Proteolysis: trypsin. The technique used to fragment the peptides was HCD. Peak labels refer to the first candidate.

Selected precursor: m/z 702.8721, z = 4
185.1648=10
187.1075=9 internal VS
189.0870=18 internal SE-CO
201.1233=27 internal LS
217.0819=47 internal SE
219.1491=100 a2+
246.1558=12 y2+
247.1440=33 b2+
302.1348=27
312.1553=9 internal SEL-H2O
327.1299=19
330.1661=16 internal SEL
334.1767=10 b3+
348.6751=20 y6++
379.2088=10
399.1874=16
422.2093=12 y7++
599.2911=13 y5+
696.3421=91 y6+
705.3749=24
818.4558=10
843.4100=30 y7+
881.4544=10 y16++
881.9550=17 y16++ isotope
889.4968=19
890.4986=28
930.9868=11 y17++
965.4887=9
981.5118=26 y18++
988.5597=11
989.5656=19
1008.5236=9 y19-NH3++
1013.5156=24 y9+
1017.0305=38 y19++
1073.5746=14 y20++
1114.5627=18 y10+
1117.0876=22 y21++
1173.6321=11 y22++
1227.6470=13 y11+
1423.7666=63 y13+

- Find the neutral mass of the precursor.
  Take the m/z, subtract 1.00728, multiply what remains by 4, and you get 2807.459 Da.

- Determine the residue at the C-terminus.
  Arginine (R)

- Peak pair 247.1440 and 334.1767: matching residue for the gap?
  Delta = 87.0327; match: serine (S) (residue mass 87.0320).

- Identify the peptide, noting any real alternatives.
  FVSELSLATVSNHPVLTGIFPSHEAR
Estimated probability: 99%

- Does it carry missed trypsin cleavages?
  None present.

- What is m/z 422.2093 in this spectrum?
  At m/z 422.2093 the ion is y7++, which denotes the last 7 residues (FPSHEAR), charge 2+.